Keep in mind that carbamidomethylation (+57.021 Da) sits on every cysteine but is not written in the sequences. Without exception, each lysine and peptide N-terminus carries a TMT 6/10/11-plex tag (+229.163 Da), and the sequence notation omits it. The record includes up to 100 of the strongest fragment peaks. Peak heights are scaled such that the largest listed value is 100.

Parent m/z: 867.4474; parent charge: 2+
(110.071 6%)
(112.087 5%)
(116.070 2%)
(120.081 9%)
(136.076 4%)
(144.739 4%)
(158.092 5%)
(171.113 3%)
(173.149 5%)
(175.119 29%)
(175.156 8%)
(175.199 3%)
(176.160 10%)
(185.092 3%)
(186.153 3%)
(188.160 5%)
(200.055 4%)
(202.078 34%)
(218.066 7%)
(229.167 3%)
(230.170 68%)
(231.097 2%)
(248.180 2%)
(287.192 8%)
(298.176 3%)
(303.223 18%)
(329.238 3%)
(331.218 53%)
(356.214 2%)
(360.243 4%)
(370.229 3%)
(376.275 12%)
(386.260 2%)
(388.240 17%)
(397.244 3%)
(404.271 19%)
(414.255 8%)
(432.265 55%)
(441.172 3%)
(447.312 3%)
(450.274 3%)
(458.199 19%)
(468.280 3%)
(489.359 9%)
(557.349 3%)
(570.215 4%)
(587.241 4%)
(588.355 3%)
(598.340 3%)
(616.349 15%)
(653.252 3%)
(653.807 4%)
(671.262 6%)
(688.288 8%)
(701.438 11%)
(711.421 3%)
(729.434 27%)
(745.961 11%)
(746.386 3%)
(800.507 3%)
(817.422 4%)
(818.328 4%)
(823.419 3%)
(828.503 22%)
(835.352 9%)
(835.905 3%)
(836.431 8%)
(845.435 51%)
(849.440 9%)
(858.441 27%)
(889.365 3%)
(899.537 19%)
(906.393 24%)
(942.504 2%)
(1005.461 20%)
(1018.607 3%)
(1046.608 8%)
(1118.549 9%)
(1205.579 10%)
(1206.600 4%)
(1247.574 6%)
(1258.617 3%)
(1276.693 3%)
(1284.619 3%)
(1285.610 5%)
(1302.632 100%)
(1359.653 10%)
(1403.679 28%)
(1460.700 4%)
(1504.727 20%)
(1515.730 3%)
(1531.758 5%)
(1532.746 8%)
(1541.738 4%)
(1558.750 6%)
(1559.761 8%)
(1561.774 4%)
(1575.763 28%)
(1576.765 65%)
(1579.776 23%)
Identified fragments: 175.119 y1, 458.199 y4, 587.241 y5, 688.288 y6, 835.352 y7, 906.393 y8, 1005.461 y9, 1118.549 y10, 1205.579 y11, 1302.632 y12, 1403.679 y13, 331.218 b1, 432.265 b2, 616.349 b4, 729.434 b5, 828.503 b6, 899.537 b7, 1046.608 b8, 1276.693 b10, 158.092 y1-NH3, 441.172 y4-NH3, 570.215 y5-NH3, 671.262 y6-NH3, 818.328 y7-NH3, 889.365 y8-NH3, 1284.619 y12-H2O, 1285.610 y12-NH3, 414.255 b2-H2O, 598.340 b4-H2O, 711.421 b5-H2O, 303.223 a1, 404.271 a2, 588.355 a4, 701.438 a5, 800.507 a6, 1018.607 a8, 858.441 precursor-H2O^2, 171.113 internal VA, 185.092 internal PS, 231.097 internal TE, 298.176 internal PSI, 397.244 internal PSIV, 468.280 internal PSIVA, 112.087 R-NH3 immonium, 120.081 F immonium, 230.170 whole tag
Best match: TTPSIVAFTED[Dehydrated]GER
Certainty: possible
Alternatives: TTPSIVAFTEDGE[Dehydrated]R - possible

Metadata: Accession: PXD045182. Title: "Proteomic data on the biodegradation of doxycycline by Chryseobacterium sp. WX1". Taxonomy: Chryseobacterium sp. P567. Experimental condition: strain: WX1; material: cells; time: 24 h; medium: doxycycline degradation medium. The enzyme used for digestion was trypsin. Acquired on Orbitrap Exploris 480 with HCD.